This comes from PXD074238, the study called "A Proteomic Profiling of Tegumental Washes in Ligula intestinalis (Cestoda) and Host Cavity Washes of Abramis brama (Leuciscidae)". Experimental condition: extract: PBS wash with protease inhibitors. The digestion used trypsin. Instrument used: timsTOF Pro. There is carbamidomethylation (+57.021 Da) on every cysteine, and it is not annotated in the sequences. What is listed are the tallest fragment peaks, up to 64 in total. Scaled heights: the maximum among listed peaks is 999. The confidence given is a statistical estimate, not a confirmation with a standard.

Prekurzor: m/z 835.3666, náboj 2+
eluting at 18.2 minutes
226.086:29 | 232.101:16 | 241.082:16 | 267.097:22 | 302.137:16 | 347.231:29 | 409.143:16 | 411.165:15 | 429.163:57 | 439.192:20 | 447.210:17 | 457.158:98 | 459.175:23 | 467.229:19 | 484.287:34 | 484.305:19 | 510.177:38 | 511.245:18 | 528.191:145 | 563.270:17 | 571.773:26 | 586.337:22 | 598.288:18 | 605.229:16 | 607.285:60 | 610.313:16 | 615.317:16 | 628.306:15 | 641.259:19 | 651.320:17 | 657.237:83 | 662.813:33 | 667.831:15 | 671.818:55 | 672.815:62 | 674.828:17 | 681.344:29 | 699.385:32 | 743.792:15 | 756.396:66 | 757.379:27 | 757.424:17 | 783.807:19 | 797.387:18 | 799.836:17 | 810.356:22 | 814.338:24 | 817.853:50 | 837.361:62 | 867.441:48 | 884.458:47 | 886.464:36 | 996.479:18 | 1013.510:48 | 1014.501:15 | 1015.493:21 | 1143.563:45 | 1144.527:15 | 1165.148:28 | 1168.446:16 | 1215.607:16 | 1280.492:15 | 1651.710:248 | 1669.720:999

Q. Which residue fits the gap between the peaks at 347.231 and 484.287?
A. The gap equals 137.056 and corresponds to histidine (H), which has a residue mass of 137.059.

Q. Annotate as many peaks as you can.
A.
| m/z | ion |
|---|---|
| 347.231 | y3 +LSK |
| 484.287 | y4 +H |
| 756.396 | y7 +ANS |
| 884.458 | y8 +Q |
| 1013.510 | y9 +E |
| 571.773 | y10 2+ +E |
| 607.285 | y11 2+ +A |
| 671.818 | y12 2+ +E |
| 457.158 | b4 |
| 528.191 | b5 +A |
| 657.237 | b6 +E |
| 867.441 | y8-NH3 |
| 996.479 | y9-NH3 |
| 563.270 | y10-NH3 2+ |
| 598.288 | y11-H2O 2+ |
| 662.813 | y12-H2O 2+ |
| 510.177 | b5-H2O |
| 1168.446 | b11-H2O |
| 429.163 | a4 |
| 1669.720 | parent |
| 459.175 | internal EEAE |

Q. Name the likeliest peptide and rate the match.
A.
1) [Gln->pyro-Glu]-QSEEAEEQANSHLSK - 99%

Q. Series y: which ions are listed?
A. y3, y4, y7, y8, y9, y10, y11 and y12.